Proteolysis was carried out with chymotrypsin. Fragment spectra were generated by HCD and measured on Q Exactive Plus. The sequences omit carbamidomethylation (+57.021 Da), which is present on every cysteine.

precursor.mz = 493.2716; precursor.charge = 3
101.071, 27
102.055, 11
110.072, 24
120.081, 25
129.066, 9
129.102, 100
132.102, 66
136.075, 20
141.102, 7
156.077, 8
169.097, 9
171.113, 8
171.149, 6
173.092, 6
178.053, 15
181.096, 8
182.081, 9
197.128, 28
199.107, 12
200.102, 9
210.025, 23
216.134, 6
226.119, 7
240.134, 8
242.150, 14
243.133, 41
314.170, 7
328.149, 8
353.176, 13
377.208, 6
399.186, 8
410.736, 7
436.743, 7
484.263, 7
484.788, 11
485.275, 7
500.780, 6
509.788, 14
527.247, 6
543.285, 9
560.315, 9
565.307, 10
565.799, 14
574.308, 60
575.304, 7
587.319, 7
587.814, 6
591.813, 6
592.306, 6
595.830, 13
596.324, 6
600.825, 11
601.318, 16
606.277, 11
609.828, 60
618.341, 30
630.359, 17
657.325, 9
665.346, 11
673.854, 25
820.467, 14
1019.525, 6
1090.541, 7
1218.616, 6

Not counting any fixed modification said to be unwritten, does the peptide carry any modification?
Nope.

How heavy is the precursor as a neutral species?
The expression (m/z − 1.00728) × 3 evaluates to 1476.793 Da.

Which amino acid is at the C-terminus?
Leucine or isoleucine, written L/I.

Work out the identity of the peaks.
101.071: immonium Q
102.055: immonium E
132.102: y1
136.075: immonium Y
141.102: int(AP-CO)
169.097: int(AP)
171.113: int(PT-CO)
181.096: int(PT-H2O)
199.107: int(PT)
200.102: int(AQ)
216.134: int(SK)
226.119: b2-NH3
242.150: y2-H2O
243.133: y2-NH3
314.170: y3-NH3
328.149: int(PTE)
399.186: int(APTE)
410.736: b7++
500.780: b9-H2O++
509.788: b9++
527.247: int(PTEAQ)
543.285: y5-H2O
565.307: b10-H2O++
565.799: b10-NH3++
574.308: b10++
600.825: b11-H2O++
601.318: b11-NH3++
609.828: b11++
618.341: y11++
665.346: b12-NH3++
673.854: b12++
820.467: b7

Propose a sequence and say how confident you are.
KNSKKYAPTEAQL
Posterior probability: 0.99

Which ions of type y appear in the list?
y1 and y11.